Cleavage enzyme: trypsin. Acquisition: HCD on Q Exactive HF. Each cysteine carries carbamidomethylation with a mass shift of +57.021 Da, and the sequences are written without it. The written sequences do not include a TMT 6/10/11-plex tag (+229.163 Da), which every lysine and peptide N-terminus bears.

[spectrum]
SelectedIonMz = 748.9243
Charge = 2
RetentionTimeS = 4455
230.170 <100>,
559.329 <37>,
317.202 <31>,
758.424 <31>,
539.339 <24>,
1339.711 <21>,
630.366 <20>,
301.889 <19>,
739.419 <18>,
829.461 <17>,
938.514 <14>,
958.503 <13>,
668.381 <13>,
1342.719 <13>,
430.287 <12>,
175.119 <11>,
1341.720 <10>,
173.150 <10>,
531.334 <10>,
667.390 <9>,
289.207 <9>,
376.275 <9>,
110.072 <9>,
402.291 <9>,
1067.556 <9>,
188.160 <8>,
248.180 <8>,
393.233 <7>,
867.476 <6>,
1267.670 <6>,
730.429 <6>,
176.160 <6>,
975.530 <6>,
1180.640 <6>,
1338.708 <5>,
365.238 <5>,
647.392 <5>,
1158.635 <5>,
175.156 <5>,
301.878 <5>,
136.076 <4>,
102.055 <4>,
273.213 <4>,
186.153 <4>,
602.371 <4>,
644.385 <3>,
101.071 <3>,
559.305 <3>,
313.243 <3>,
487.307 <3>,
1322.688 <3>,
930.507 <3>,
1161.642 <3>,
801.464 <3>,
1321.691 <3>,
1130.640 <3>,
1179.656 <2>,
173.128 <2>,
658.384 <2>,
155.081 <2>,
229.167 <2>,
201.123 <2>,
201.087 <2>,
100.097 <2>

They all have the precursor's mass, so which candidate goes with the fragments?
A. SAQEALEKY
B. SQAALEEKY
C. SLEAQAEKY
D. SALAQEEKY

Which one? C, SLEAQAEKY.

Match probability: 99%
Peaks accounted for: tag ion = 230.17 | b3 = 559.33 | b1 = 317.20 | b5 = 758.42 | y2 = 539.34 | b4 = 630.37 | y4 = 739.42 | b6 = 829.46 | y6 = 938.51 | b7 = 958.50 | y3 = 668.38 | b2 = 430.29 | a3 = 531.33 | a1 = 289.21 | a2 = 402.29 | y7 = 1067.56 | y5 = 867.48 | a5 = 730.43 | y8 = 1180.64 | imm. Y = 136.08 | imm. E = 102.06 | a4 = 602.37 | imm. Q = 101.07 | int. EK = 487.31 | a7 = 930.51 | a6 = 801.46 | b8^2 = 658.38 | int. EA = 201.09